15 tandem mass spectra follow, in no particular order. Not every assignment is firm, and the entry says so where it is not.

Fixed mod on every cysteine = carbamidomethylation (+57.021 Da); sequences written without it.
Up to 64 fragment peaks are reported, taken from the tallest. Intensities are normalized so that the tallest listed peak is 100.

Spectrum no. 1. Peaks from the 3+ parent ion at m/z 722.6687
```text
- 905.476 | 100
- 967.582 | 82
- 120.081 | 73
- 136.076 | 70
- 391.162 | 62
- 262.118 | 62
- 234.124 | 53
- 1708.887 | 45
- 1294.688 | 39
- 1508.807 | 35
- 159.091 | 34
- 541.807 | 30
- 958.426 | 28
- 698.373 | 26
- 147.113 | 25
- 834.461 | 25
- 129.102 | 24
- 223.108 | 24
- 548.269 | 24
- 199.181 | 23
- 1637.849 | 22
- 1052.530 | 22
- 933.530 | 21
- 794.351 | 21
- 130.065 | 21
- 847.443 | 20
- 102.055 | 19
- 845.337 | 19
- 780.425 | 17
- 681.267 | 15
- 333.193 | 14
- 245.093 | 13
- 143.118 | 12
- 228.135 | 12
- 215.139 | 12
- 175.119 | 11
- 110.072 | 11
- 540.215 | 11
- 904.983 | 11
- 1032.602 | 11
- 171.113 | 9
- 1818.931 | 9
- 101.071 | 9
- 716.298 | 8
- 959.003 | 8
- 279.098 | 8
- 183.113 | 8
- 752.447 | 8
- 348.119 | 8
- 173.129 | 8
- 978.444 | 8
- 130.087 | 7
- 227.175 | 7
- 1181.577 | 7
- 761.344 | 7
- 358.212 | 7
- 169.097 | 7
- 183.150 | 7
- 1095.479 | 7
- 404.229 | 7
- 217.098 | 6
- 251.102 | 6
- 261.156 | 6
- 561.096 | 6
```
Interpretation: GHYTEGAELIDSVLDVCCK - high
Calculated mass: 2164.9769 Da
Precursor mass error: +3.4 ppm
Species: Trypanosoma brucei
Measured neutral mass: 2164.984 Da
Fragment matches: 102.06 (Imm-E), 110.07 (Imm-H), 129.10 (y1-H2O), 130.09 (y1-NH3), 136.08 (Imm-Y), 147.11 (y1), 681.27 (y5), 716.30 (b7), 794.35 (y6), 845.34 (b8), 958.43 (b9), 1095.48 (y9)

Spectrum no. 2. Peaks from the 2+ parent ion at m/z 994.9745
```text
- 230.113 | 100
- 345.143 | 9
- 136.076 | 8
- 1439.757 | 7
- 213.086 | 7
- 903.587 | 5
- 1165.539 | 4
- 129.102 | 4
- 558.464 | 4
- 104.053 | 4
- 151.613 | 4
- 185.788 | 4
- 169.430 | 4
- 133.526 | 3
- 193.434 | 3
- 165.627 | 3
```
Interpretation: NNKGDIVNAIMELTMDPN - low
Measured neutral mass: 1987.934 Da
Fragment matches: 104.05 (Imm-M), 213.09 (y2-NH3), 230.11 (y2), 345.14 (y3)

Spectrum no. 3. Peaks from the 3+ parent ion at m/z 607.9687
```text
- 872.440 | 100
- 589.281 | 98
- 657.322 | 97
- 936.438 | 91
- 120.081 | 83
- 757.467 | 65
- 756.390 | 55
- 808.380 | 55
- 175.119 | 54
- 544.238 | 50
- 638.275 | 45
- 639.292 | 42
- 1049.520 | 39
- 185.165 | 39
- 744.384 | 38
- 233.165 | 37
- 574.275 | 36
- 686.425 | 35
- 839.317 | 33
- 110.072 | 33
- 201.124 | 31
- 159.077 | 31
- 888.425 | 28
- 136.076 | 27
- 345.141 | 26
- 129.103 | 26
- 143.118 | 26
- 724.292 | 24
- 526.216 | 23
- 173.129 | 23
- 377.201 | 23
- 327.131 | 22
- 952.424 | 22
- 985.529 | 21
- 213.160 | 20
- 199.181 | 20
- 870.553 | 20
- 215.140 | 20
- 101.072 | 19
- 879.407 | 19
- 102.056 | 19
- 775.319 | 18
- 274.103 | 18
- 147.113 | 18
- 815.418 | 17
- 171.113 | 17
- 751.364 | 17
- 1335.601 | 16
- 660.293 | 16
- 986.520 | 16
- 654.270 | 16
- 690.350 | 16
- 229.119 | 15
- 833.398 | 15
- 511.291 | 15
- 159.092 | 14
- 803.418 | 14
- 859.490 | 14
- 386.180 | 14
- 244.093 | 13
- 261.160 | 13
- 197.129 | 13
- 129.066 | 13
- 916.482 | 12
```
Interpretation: ISATGVLVELDGDEM[Oxidation]TR - high
Calculated mass: 1820.8826 Da
Precursor mass error: +0.9 ppm
Species: Trypanosoma brucei
Measured neutral mass: 1820.884 Da
Fragment matches: 102.06 (Imm-E), 173.13 (a2), 175.12 (y1), 201.12 (b2), 511.29 (b6-H2O), 660.29 (y6-CH4SO), 724.29 (y6), 775.32 (y7-CH4SO), 839.32 (y7)

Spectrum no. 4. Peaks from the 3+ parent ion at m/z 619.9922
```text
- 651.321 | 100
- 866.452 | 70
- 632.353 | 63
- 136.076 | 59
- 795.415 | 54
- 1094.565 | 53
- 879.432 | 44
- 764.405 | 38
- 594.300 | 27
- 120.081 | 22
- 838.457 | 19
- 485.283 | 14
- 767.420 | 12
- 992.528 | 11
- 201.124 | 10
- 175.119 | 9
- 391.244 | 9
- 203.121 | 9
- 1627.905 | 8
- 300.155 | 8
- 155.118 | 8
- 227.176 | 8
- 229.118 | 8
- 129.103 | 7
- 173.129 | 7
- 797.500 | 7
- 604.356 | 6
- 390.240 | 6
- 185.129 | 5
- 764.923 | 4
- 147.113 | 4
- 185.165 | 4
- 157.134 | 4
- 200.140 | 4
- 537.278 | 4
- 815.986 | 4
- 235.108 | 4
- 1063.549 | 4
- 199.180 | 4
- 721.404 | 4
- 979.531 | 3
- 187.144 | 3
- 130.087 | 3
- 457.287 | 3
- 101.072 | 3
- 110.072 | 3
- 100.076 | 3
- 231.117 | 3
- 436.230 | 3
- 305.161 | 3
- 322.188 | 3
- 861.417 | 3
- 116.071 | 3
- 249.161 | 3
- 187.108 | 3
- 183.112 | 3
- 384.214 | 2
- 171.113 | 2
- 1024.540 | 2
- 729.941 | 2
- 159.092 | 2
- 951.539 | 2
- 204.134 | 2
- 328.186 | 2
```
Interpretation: RATGVFYALDLGGTNFR - very high
Calculated mass: 1856.9533 Da
Precursor mass error: +0.8 ppm
Measured neutral mass: 1856.955 Da
Fragment matches: 120.08 (Imm-F), 136.08 (Imm-Y), 157.13 (AL-CO internal), 171.11 (LG internal), 175.12 (y1), 185.13 (AL internal), 201.12 (LD-CO internal), 229.12 (LD internal), 235.11 (YA internal), 300.16 (ALD internal), 305.16 (y2-NH3), 322.19 (y2), 436.23 (y3), 457.29 (a5), 485.28 (b5), 537.28 (y4), 594.30 (y5), 604.36 (a6), 632.35 (b6), 651.32 (y6), 764.41 (y7), 767.42 (a7), 795.42 (b7), 838.46 (a8), 861.42 (y8-H2O), 866.45 (b8), 879.43 (y8), 951.54 (a9), 979.53 (b9), 1063.55 (y10), 1094.57 (b10)

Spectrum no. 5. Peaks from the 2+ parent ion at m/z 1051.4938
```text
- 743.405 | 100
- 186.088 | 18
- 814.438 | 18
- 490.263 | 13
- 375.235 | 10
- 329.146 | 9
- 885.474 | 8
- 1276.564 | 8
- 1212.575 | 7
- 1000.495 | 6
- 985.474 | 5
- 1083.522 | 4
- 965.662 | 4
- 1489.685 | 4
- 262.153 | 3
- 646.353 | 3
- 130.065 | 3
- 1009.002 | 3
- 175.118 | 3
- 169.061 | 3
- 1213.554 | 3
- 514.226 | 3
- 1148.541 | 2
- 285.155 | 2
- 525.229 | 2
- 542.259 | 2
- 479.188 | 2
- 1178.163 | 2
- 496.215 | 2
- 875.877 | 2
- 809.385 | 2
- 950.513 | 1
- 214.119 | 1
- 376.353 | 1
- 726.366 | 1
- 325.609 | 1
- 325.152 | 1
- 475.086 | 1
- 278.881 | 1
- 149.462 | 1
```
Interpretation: GQVGGDVNVEM[Oxidation]DAAPGVDLSR - very high
Calculated mass: 2100.9746 Da
Precursor mass error: -0.7 ppm
Species: Homo sapiens
Measured neutral mass: 2100.973 Da
Fragment matches: 169.06 (b2-NH3), 175.12 (y1), 186.09 (b2), 214.12 (VN internal), 262.15 (y2), 285.16 (b3), 325.15 (b4-NH3), 329.15 (DVN internal), 375.24 (y3), 490.26 (y4), 496.22 (b6-H2O), 514.23 (b6), 646.35 (y6), 726.37 (y7-NH3), 743.41 (y7), 809.39 (b9-NH3), 814.44 (y8), 885.47 (y9), 1000.50 (y10), 1276.56 (y12), 1489.69 (y14)

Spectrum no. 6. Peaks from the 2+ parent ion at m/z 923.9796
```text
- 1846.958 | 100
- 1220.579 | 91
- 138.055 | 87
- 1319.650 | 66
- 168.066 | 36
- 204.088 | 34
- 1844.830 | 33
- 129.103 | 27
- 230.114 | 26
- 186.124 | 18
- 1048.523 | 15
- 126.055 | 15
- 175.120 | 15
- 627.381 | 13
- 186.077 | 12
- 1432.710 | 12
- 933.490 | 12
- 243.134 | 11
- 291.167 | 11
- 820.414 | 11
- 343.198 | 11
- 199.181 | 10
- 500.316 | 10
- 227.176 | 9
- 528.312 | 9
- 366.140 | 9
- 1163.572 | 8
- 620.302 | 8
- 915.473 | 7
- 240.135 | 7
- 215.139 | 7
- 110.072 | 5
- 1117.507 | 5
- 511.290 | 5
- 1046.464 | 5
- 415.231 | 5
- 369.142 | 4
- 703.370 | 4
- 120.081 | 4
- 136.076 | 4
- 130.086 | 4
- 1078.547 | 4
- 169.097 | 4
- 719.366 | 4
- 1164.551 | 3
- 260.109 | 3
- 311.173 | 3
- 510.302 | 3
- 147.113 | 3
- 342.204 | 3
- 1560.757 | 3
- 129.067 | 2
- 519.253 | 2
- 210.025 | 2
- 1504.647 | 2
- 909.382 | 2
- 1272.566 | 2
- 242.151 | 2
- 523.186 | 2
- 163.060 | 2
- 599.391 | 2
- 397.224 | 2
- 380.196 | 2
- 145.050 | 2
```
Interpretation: GKTQIVGDDLTVTNTER - very high
Calculated mass: 1845.9432 Da
Precursor mass error: +0.8 ppm
Species: Trypanosoma brucei
Measured neutral mass: 1845.945 Da
Fragment matches: 169.10 (b2-NH3), 175.12 (y1), 186.12 (b2), 343.20 (TQI internal), 397.22 (b4-H2O), 415.23 (b4), 500.32 (a5), 510.30 (b5-H2O), 511.29 (b5-NH3), 519.25 (y4), 528.31 (b5), 599.39 (a6), 620.30 (y5), 627.38 (b6), 719.37 (y6), 820.41 (y7), 915.47 (precursor-NH3++), 933.49 (y8), 1048.52 (y9), 1163.57 (y10), 1220.58 (y11), 1319.65 (y12), 1432.71 (y13), 1560.76 (y14), 1846.96 (precursor)

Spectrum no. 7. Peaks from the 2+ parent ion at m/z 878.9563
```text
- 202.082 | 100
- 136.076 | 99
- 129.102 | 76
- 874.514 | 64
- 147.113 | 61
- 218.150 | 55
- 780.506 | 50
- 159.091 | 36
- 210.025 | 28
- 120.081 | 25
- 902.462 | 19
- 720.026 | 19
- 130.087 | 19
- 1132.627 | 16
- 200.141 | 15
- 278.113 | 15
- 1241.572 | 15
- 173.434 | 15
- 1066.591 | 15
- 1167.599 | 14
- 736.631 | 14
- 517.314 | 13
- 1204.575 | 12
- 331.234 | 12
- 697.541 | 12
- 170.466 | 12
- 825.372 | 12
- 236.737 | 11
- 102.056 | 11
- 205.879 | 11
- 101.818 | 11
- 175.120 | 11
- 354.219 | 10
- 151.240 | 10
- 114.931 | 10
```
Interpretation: SNYNFEKPFLWLAK - high
Calculated mass: 1755.8984 Da
Precursor mass error: -0.2 ppm
Species: Trypanosoma brucei
Measured neutral mass: 1755.898 Da
Fragment matches: 102.06 (Imm-E), 120.08 (Imm-F), 129.10 (y1-H2O), 130.09 (y1-NH3), 136.08 (Imm-Y), 147.11 (y1), 159.09 (Imm-W), 200.14 (y2-H2O), 202.08 (b2), 218.15 (y2), 278.11 (NY internal), 331.23 (y3), 517.31 (y4), 874.51 (y7)

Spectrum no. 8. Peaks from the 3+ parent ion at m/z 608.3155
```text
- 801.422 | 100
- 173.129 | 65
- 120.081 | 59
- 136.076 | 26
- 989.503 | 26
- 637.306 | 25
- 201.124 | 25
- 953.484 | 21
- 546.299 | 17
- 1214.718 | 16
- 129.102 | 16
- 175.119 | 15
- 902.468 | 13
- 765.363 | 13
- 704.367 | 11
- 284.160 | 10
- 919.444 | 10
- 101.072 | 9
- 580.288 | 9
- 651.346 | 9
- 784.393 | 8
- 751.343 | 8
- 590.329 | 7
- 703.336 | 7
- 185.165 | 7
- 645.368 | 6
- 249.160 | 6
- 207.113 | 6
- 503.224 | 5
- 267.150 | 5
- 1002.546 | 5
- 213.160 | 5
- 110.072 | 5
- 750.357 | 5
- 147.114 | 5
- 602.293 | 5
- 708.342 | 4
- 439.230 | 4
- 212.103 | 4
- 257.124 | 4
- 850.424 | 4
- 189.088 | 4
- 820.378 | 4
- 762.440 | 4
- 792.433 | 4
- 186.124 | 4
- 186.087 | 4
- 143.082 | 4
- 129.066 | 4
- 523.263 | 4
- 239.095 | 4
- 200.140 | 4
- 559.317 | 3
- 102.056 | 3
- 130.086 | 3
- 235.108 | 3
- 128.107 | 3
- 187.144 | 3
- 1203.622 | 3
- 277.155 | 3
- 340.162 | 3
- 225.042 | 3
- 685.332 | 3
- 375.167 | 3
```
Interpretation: TVAGGAYTLSTPNNTTVR - high
Calculated mass: 1821.9221 Da
Precursor mass error: +1.4 ppm
Species: Trypanosoma brucei
Measured neutral mass: 1821.925 Da
Fragment matches: 101.07 (AG-CO internal), 129.07 (AG internal), 136.08 (Imm-Y), 173.13 (a2), 175.12 (y1), 186.09 (AGG internal), 189.09 (ST internal), 201.12 (b2), 207.11 (AY-CO internal), 212.10 (PN internal), 235.11 (AY internal), 257.12 (AGGA internal), 439.23 (b6-H2O), 590.33 (y5), 602.29 (b7-H2O), 703.34 (b8-H2O), 704.37 (y6), 784.39 (y7-NH3), 801.42 (y7), 902.47 (y8), 989.50 (y9), 1203.62 (y11)

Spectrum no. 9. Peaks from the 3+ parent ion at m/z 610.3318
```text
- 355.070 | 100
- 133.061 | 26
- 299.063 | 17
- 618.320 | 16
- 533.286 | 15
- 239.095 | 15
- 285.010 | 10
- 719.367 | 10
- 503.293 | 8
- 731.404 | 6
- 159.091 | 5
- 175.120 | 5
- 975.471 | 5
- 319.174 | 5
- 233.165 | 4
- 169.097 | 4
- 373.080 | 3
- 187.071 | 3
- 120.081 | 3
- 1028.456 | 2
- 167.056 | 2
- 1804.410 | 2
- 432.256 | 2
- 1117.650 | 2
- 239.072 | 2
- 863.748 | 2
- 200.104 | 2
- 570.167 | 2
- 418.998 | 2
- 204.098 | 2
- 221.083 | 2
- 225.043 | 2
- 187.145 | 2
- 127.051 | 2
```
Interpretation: GAAPAIIFIDEIDAIGSR - high
Calculated mass: 1827.9731 Da
Precursor mass error: +0.3 ppm
Species: Trypanosoma brucei
Measured neutral mass: 1827.974 Da
Fragment matches: 120.08 (Imm-F), 175.12 (y1), 200.10 (b3), 319.17 (y3), 432.26 (y4), 503.29 (y5), 618.32 (y6), 731.40 (y7), 975.47 (y9)

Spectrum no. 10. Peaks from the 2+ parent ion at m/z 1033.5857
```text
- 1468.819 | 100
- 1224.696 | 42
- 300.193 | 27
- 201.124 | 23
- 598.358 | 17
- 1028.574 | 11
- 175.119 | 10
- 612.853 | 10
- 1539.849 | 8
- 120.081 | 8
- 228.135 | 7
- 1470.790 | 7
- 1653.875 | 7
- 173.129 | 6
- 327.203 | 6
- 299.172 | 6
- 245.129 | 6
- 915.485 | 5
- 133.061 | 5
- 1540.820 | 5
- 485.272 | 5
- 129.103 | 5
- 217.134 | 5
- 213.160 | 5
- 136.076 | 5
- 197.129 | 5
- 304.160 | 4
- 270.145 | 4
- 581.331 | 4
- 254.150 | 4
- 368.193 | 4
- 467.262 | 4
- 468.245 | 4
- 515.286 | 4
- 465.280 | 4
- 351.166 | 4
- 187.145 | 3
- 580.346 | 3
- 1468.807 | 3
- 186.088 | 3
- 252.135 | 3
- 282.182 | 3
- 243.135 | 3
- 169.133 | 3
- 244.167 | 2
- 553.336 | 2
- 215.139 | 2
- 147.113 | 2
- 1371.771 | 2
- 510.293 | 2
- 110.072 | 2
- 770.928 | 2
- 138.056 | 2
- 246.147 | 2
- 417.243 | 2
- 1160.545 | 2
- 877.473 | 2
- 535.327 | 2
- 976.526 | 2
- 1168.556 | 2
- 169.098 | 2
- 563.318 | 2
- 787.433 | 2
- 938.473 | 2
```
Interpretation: SLVLNAPFPVLQEQLIER - very high
Calculated mass: 2065.1572 Da
Precursor mass error: -0.2 ppm
Species: Trypanosoma brucei
Measured neutral mass: 2065.157 Da
Fragment matches: 120.08 (Imm-F), 169.10 (AP internal), 169.13 (PV-CO internal), 173.13 (a2), 175.12 (y1), 186.09 (NA internal), 197.13 (PV internal), 201.12 (b2), 213.16 (LV internal), 215.14 (IE-CO internal), 217.13 (PF-CO internal), 228.14 (LN internal), 243.14 (IE internal), 245.13 (PF internal), 282.18 (b3-H2O), 299.17 (LNA internal), 300.19 (b3), 304.16 (y2), 327.20 (VLN internal), 417.24 (y3), 510.29 (b5-NH3), 580.35 (b6-H2O), 581.33 (b6-NH3), 598.36 (b6), 612.85 (y10++), 787.43 (y6), 915.49 (y7), 1028.57 (y8), 1224.70 (y10), 1371.77 (y11), 1468.82 (y12), 1539.85 (y13)

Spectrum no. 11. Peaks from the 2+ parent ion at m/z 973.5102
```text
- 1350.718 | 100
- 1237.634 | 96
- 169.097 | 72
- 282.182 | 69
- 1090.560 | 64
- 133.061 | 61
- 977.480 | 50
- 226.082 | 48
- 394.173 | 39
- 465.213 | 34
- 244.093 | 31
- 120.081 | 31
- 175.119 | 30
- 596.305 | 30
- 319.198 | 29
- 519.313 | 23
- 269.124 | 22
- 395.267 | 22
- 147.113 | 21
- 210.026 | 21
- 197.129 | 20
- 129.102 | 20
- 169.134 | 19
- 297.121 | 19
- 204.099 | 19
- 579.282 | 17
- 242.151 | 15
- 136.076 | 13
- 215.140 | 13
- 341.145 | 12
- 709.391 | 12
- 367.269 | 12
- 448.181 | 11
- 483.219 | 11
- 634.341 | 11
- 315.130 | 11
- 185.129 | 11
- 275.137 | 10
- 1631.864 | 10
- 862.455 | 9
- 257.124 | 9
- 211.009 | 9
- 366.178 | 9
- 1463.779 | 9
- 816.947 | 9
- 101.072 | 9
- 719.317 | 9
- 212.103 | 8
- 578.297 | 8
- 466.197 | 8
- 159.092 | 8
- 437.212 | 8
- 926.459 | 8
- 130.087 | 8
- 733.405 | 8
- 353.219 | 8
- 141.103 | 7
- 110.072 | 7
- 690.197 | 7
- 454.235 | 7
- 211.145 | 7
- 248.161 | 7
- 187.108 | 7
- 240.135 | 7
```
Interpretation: ENAPAIIFIDEVDSIATK - very high
Calculated mass: 1945.0044 Da
Precursor mass error: +0.7 ppm
Species: Trypanosoma brucei
Measured neutral mass: 1945.006 Da
Fragment matches: 120.08 (Imm-F), 129.10 (y1-H2O), 130.09 (y1-NH3), 141.10 (AP-CO internal), 147.11 (y1), 169.10 (AP internal), 185.13 (AI internal), 226.08 (b2-H2O), 240.14 (APA internal), 244.09 (b2), 248.16 (y2), 282.18 (PAI internal), 297.12 (b3-H2O), 315.13 (b3), 319.20 (y3), 353.22 (APAI internal), 394.17 (b4-H2O), 395.27 (PAII internal), 465.21 (b5-H2O), 466.20 (b5-NH3), 483.22 (b5), 519.31 (y5), 578.30 (b6-H2O), 579.28 (b6-NH3), 596.31 (b6), 634.34 (y6), 709.39 (b7), 733.41 (y7), 862.46 (y8), 977.48 (y9), 1090.56 (y10), 1237.63 (y11), 1350.72 (y12)

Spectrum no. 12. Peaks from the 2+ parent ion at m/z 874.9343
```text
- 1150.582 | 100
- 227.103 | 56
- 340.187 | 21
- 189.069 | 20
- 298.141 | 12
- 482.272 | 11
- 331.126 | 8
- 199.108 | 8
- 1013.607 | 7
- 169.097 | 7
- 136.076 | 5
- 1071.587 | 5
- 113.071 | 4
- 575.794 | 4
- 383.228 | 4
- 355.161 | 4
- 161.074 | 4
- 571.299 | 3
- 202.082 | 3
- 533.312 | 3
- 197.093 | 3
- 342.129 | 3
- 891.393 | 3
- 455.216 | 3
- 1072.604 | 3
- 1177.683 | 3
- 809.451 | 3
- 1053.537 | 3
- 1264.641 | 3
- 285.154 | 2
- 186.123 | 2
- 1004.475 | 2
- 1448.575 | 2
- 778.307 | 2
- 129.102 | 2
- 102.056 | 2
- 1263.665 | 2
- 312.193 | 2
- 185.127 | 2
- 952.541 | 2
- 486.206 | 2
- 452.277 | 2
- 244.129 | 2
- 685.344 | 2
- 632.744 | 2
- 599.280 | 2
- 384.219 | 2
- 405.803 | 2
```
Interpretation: GMAPEIPEDLYCLIK - high
Calculated mass: 1747.8525 Da
Precursor mass error: +0.9 ppm
Species: Trypanosoma brucei
Measured neutral mass: 1747.854 Da
Fragment matches: 102.06 (Imm-E), 129.10 (y1-H2O), 136.08 (Imm-Y), 161.07 (a2), 169.10 (AP internal), 189.07 (b2), 199.11 (PE-CO internal), 227.10 (PE internal), 298.14 (APE internal), 340.19 (PEI internal), 342.13 (PED internal), 455.22 (IPED internal), 486.21 (b5), 533.31 (y4), 575.79 (y9++), 599.28 (b6), 778.31 (PEDLYC internal), 809.45 (y6), 1053.54 (y8), 1150.58 (y9), 1263.67 (y10)

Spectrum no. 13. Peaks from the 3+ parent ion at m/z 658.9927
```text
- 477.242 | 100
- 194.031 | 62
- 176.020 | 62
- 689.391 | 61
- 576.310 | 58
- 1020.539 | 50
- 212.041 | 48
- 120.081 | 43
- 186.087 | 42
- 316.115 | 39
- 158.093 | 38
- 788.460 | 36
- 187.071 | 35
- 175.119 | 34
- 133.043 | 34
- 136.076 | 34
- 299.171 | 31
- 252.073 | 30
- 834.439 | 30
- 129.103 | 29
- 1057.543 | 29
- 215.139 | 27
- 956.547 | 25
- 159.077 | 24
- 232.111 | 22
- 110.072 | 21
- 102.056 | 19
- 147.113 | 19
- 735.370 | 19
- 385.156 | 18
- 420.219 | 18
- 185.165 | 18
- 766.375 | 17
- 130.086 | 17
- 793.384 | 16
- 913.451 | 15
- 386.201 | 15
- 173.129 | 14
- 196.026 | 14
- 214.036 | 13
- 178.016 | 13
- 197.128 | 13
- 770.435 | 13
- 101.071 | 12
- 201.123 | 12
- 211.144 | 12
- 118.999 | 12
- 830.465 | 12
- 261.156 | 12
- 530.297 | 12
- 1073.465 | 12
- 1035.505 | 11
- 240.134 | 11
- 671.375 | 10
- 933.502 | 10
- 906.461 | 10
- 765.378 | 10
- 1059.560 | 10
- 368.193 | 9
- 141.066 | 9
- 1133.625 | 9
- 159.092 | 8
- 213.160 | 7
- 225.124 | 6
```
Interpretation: DAEVDASAVDDVVLVGGSTR - high
Calculated mass: 1973.9542 Da
Precursor mass error: +1.1 ppm
Species: Trypanosoma brucei
Measured neutral mass: 1973.956 Da
Fragment matches: 102.06 (Imm-E), 158.09 (y1-NH3), 159.08 (a2), 175.12 (y1), 187.07 (b2), 316.12 (b3), 420.22 (y4), 477.24 (y5), 576.31 (y6), 671.38 (y7-H2O), 689.39 (y7), 788.46 (y8)

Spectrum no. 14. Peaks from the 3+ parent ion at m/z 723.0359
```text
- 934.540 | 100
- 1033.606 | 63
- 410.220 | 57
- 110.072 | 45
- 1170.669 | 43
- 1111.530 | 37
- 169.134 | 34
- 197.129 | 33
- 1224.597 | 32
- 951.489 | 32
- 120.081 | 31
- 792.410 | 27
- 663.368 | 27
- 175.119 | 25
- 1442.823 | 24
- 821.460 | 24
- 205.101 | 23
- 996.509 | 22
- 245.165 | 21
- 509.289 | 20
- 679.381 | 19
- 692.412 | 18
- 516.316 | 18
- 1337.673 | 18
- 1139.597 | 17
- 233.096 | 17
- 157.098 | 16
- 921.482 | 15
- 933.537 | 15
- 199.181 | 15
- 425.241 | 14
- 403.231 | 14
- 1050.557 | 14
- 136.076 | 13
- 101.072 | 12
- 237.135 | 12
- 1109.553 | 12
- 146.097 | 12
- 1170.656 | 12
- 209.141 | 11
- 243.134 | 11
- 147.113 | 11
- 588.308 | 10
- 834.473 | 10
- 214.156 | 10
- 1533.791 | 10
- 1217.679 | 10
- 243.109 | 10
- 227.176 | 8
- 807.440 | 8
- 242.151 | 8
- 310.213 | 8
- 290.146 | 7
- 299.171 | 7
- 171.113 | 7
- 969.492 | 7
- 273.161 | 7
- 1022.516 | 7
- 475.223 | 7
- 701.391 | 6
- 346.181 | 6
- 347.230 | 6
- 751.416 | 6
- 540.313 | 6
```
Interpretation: TMLELLNQLDGFESTQSIK - very high
Calculated mass: 2166.0878 Da
Precursor mass error: -0.9 ppm
Species: Trypanosoma brucei
Measured neutral mass: 2166.086 Da
Fragment matches: 101.07 (Imm-Q), 120.08 (Imm-F), 147.11 (y1), 205.10 (a2), 233.10 (b2), 346.18 (b3), 347.23 (y3), 475.22 (b4), 588.31 (b5), 663.37 (y6), 701.39 (b6), 792.41 (y7), 996.51 (y9), 1111.53 (y10)

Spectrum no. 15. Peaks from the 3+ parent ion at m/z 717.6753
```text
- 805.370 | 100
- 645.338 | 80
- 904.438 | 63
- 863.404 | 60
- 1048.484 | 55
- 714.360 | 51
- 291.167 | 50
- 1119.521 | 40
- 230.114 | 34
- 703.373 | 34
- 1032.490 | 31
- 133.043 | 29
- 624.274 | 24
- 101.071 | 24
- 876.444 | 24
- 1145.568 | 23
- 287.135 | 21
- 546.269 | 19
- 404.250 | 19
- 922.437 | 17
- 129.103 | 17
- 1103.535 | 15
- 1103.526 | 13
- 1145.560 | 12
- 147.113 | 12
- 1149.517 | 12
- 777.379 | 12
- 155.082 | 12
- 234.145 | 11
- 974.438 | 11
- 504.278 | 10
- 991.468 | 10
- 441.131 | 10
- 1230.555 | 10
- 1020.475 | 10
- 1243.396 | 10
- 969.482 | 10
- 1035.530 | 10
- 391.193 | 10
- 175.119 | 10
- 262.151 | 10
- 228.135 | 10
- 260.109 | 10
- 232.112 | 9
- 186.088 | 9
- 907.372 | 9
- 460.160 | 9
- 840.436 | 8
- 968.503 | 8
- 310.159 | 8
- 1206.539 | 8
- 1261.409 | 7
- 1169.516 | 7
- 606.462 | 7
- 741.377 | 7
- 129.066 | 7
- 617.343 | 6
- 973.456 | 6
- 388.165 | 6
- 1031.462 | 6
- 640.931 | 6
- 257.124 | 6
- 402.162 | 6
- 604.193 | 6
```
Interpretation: M[Oxidation]REIVCVQAGQCGNQIGSK - very high
Calculated mass: 2150.0031 Da
Precursor mass error: +0.5 ppm
Species: Trypanosoma brucei
Measured neutral mass: 2150.004 Da
Fragment matches: 101.07 (Imm-Q), 129.07 (AG internal), 129.10 (y1-H2O), 133.04 (Imm-C(cam)), 147.11 (y1), 186.09 (GQ internal), 228.14 (VQ internal), 232.11 (VC-CO internal), 234.15 (y2), 257.12 (QAG internal), 260.11 (VC internal), 291.17 (y3), 388.17 (CVQ internal), 404.25 (y4), 460.16 (QCGN internal), 546.27 (b4), 617.34 (a5), 645.34 (b5), 703.37 (y7), 777.38 (a6), 805.37 (b6), 840.44 (b7-CH4SO), 863.40 (y8), 876.44 (a7), 904.44 (b7), 968.50 (b8-CH4SO), 973.46 (y9-H2O), 974.44 (y9-NH3), 991.47 (y9), 1031.46 (y10-NH3), 1032.49 (b8), 1048.48 (y10), 1103.54 (b9), 1119.52 (y11), 1230.56 (y12-NH3)

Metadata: Species: Trypanosoma brucei. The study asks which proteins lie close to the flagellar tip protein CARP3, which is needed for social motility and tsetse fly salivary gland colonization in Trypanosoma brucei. Enzyme: trypsin. The peptides were measured on Q Exactive. Charge deconvolution was applied to those fragments whose charge was readable.